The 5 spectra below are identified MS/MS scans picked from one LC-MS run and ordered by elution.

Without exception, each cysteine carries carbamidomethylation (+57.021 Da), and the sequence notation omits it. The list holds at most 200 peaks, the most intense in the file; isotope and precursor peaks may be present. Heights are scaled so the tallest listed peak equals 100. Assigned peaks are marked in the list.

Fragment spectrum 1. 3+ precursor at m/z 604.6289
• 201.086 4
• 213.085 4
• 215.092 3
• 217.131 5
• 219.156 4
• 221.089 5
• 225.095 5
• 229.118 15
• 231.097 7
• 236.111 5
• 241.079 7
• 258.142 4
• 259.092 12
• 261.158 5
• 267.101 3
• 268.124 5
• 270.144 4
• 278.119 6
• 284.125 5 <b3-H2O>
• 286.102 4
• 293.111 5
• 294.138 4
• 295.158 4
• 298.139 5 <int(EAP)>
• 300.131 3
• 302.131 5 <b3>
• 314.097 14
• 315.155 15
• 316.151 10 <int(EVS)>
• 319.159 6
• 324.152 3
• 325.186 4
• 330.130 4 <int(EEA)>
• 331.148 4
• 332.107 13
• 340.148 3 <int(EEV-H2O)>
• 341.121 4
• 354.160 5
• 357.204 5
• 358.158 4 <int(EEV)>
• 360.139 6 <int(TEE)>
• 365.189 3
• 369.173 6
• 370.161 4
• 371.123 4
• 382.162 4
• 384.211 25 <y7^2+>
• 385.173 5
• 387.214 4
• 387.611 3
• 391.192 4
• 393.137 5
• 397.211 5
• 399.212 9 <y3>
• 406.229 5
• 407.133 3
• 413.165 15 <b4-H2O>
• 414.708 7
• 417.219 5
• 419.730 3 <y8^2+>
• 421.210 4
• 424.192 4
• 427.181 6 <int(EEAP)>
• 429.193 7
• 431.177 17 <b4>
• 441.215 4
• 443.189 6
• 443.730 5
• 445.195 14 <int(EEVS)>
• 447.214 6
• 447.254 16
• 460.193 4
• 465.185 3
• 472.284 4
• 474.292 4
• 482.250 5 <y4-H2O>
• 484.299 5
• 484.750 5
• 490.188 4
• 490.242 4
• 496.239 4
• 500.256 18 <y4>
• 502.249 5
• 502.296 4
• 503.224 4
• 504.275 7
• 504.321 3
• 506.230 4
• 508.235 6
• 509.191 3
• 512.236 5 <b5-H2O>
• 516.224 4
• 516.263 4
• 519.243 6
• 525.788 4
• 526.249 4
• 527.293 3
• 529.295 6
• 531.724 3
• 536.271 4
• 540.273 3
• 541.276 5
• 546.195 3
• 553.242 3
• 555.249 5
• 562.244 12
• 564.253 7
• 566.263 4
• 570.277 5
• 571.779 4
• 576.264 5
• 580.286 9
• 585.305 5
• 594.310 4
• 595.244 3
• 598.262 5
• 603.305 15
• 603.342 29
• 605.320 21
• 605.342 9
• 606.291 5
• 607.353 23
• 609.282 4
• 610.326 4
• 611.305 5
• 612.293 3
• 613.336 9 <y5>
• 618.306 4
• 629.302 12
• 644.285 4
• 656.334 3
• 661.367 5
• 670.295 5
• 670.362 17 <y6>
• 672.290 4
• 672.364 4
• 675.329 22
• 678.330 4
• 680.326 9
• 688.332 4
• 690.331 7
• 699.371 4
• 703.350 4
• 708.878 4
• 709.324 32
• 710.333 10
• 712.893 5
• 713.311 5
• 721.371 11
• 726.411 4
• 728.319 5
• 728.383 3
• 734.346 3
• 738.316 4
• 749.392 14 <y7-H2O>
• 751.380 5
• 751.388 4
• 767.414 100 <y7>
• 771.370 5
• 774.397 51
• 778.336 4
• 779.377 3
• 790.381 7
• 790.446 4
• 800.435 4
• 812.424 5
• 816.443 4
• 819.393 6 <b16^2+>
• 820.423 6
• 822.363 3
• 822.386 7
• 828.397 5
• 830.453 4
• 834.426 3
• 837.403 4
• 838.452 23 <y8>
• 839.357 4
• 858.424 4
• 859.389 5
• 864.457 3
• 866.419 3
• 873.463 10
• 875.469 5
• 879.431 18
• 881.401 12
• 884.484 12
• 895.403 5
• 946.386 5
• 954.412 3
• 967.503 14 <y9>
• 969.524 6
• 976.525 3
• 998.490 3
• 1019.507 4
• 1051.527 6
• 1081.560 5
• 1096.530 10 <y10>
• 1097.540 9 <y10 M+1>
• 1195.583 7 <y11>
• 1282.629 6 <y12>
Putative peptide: ATEEVSVEEAPGLTSHR
Est. probability: 99%

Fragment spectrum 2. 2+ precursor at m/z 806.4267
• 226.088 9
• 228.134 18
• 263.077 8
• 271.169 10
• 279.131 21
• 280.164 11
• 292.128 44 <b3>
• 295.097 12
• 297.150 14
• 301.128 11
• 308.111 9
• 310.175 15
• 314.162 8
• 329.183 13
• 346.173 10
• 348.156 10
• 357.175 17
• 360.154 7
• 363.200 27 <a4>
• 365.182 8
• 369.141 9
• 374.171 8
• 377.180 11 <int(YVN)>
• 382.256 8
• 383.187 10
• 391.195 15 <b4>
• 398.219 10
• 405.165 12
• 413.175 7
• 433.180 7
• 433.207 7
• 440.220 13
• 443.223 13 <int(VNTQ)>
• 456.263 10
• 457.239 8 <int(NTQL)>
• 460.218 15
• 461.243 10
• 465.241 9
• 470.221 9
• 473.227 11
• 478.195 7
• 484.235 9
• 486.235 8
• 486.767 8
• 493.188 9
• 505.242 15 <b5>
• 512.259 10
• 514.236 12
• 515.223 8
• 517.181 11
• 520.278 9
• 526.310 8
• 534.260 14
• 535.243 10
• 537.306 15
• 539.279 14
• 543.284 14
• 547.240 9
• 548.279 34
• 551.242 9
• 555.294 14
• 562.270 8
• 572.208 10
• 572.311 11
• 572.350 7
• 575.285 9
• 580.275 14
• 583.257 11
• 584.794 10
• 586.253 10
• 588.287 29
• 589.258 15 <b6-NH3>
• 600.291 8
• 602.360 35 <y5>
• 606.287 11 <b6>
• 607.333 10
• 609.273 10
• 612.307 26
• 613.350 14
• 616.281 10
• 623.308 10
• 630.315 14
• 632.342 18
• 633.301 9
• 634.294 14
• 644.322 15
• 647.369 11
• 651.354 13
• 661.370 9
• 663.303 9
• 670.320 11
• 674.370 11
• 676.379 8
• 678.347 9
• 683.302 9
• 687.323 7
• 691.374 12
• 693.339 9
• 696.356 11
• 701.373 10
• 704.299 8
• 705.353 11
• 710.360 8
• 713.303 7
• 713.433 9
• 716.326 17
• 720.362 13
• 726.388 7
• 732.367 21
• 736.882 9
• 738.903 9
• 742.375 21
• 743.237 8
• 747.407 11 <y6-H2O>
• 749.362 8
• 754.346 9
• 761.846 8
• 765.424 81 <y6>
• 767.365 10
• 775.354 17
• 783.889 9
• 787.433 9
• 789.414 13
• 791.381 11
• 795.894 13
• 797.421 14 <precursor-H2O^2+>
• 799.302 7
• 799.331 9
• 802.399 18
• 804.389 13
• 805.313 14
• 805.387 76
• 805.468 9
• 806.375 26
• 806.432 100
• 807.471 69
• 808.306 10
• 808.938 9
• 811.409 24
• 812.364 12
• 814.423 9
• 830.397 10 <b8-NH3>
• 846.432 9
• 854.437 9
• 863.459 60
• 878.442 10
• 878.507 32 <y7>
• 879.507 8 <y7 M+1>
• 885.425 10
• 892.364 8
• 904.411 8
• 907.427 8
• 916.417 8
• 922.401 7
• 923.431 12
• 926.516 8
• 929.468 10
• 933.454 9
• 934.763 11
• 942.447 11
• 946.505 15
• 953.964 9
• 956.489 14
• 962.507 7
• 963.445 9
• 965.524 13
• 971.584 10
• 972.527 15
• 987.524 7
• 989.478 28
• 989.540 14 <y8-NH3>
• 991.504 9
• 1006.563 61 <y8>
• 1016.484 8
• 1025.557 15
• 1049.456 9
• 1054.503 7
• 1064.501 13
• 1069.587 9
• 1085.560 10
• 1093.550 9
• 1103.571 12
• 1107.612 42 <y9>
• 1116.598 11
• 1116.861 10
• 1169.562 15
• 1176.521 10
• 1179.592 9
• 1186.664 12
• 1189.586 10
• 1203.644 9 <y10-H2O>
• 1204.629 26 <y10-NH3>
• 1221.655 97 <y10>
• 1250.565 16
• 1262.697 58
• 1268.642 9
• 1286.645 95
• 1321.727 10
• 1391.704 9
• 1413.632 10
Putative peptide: AGYVNTQLYNSLLR
Est. probability: 99%

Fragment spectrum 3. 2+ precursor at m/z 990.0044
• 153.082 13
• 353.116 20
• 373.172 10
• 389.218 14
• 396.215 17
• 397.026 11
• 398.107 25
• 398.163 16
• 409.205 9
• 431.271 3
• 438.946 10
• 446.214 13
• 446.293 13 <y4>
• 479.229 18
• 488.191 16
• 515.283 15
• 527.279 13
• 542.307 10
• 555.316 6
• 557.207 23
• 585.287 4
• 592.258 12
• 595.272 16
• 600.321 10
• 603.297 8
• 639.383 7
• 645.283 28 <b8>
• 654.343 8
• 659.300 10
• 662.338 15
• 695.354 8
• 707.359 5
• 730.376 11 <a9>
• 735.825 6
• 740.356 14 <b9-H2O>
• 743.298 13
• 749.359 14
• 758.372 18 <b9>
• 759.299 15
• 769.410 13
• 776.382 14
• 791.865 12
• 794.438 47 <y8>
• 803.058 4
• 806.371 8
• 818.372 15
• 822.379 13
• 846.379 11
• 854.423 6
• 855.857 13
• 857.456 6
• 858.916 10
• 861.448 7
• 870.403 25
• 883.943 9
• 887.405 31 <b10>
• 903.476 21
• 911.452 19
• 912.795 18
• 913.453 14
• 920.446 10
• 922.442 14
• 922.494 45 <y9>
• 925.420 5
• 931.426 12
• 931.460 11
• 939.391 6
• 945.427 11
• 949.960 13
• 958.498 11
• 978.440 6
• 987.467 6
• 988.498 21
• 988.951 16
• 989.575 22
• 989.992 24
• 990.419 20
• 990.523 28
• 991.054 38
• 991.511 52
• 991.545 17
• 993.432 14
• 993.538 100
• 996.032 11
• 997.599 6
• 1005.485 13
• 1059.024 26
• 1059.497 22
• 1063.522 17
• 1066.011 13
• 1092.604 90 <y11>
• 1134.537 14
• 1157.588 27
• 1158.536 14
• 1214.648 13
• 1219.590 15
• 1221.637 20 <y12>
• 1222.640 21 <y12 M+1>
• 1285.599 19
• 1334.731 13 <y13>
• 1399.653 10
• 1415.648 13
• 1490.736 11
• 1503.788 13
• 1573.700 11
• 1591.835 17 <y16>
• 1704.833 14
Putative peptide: SSAAADAALEGIQGGFSSLVK
Est. probability: 90%

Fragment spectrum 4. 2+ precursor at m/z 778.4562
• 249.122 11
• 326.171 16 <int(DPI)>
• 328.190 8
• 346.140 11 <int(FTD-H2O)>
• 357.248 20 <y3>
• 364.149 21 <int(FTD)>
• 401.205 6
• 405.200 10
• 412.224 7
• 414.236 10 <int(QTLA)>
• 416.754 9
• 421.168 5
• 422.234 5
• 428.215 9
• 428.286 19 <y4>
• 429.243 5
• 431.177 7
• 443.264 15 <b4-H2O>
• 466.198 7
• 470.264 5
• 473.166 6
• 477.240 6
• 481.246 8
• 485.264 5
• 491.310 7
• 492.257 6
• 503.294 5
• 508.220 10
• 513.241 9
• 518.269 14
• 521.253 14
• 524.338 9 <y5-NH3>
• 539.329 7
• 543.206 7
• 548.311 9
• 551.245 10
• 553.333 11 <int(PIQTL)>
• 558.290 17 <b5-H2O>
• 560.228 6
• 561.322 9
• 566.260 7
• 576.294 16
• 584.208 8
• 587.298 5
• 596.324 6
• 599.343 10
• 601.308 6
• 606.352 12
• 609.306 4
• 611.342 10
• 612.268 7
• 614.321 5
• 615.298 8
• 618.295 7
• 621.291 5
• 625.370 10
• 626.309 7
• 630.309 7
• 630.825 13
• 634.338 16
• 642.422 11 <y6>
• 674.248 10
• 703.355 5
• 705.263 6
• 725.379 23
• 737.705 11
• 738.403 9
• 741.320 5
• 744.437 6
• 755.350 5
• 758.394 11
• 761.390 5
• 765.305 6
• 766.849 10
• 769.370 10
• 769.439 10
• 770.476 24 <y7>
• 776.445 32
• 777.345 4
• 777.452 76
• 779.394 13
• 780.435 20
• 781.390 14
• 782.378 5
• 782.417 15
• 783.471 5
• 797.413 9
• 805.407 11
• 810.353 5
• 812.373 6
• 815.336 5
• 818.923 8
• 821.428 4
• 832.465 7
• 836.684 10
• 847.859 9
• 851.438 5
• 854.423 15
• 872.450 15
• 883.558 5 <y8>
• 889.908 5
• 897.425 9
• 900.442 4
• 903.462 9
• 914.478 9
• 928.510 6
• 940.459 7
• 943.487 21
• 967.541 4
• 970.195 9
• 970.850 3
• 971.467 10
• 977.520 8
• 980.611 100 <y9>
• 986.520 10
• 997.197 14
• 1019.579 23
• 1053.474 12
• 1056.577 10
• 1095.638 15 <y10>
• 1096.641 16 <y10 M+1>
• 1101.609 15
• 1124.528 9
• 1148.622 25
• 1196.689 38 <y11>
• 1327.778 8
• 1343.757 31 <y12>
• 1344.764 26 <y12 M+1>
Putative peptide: LVFTDPIQTLAPIK
Est. probability: 99%

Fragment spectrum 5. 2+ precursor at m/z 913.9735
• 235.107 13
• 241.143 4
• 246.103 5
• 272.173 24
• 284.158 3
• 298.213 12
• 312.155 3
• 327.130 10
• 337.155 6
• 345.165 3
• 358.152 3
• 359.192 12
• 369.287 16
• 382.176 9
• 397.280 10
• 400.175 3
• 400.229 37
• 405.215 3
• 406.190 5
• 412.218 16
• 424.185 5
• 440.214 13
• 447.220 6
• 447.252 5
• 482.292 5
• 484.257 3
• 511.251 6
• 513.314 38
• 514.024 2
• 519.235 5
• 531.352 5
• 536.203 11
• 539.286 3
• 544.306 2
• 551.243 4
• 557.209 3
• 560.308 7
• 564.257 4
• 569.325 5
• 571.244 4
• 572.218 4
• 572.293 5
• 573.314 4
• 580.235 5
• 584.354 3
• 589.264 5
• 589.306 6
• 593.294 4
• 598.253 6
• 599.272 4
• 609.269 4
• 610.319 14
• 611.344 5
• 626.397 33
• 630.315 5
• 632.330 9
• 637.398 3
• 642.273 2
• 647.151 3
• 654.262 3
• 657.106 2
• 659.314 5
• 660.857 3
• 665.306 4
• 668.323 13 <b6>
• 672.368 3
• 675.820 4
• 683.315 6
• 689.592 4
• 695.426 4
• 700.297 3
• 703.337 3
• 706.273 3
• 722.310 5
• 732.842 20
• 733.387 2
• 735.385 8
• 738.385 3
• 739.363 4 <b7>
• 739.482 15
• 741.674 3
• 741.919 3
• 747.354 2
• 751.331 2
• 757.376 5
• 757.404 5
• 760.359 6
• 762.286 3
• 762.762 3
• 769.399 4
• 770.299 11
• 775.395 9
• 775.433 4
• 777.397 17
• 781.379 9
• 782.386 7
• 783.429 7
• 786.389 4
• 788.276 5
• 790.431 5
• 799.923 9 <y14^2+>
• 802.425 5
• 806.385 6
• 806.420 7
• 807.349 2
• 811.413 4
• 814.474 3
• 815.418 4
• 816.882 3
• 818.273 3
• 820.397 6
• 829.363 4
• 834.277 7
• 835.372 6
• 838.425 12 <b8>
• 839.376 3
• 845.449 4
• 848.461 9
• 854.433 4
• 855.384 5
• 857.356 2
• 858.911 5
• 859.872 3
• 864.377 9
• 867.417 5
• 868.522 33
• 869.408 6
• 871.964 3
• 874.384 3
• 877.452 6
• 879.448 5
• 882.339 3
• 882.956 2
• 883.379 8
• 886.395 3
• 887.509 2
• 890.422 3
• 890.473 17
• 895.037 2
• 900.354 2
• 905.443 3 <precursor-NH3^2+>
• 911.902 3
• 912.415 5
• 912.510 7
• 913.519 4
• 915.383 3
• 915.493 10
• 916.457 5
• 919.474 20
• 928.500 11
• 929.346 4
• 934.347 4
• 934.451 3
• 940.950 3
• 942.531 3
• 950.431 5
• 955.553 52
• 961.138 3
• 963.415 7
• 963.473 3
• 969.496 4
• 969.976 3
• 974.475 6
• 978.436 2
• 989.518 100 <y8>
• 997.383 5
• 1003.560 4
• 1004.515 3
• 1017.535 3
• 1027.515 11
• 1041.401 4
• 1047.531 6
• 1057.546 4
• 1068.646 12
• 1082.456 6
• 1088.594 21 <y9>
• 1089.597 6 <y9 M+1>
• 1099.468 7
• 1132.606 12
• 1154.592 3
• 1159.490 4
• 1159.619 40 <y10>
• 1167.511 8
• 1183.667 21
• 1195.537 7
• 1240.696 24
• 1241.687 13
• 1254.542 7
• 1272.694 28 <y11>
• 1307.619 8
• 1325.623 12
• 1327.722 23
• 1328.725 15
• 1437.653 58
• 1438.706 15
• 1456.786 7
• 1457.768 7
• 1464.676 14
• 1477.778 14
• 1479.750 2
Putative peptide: EVPDNIAVPAFWEAIR
Est. probability: 90%

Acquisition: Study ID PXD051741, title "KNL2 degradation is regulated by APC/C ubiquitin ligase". The analysed material came from Arabidopsis thaliana. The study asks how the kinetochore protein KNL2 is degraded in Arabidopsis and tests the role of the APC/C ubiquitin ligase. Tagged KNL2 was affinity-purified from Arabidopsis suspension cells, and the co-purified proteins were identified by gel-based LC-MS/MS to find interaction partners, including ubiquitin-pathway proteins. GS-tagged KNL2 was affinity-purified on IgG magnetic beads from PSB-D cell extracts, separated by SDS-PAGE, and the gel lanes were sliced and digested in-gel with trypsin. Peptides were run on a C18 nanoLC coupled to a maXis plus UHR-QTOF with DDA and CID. Sample conditions: extract: IgG bead affinity purification, in-gel tryptic digest. The digestion used trypsin. The mass spectrometer was maXis.